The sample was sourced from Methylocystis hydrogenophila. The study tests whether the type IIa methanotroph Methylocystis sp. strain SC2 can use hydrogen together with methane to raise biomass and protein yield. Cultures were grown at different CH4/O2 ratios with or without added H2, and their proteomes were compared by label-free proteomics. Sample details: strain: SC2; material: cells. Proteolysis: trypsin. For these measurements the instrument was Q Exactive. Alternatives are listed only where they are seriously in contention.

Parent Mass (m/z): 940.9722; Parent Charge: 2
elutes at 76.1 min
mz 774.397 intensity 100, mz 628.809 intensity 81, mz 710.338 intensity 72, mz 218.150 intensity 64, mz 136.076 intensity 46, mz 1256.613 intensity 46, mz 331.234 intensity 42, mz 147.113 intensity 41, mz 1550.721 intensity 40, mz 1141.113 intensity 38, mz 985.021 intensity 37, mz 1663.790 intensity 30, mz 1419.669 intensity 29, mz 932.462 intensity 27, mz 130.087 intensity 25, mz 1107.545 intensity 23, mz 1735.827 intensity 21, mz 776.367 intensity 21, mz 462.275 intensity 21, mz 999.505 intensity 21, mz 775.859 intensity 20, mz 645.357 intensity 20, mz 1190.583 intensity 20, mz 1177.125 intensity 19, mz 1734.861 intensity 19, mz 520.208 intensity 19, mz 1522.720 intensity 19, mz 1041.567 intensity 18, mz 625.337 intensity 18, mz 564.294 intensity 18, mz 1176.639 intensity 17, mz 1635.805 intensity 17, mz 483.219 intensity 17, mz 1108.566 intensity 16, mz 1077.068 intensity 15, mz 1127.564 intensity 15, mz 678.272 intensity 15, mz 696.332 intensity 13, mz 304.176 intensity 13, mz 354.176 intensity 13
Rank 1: RFPMLEPQQEYMLAK
Posterior probability: 99%
Monoisotopic mass: 1879.9325 Da
Precursor mass error: -1.4 ppm
Intensity explained: 77%
Bond coverage: 10 of 14
Observed mass: 1879.930 Da
Matched peaks:
| m/z | ion |
|---|---|
| 130.087 | y_1-NH3 |
| 136.076 | Y immonium |
| 147.113 | y_1 |
| 218.150 | y_2 |
| 304.176 | b_2 |
| 331.234 | y_3 |
| 354.176 | internal PQQ |
| 462.275 | y_4 |
| 483.219 | internal EPQQ |
| 564.294 | b_9++ |
| 625.337 | y_5 |
| 628.809 | b_10++ |
| 645.357 | b_5 |
| 710.338 | b_11++ |
| 774.397 | b_6 |
| 775.859 | b_12++ |
| 776.367 | b_12++ 13C |
| 932.462 | parent-NH3++ |
| 999.505 | b_8 |
| 1107.545 | y_9 |
| 1127.564 | b_9 |
| 1256.613 | b_10 |
| 1419.669 | b_11 |
| 1522.720 | a_12 |
| 1550.721 | b_12 |
| 1635.805 | a_13 |
| 1663.790 | b_13 |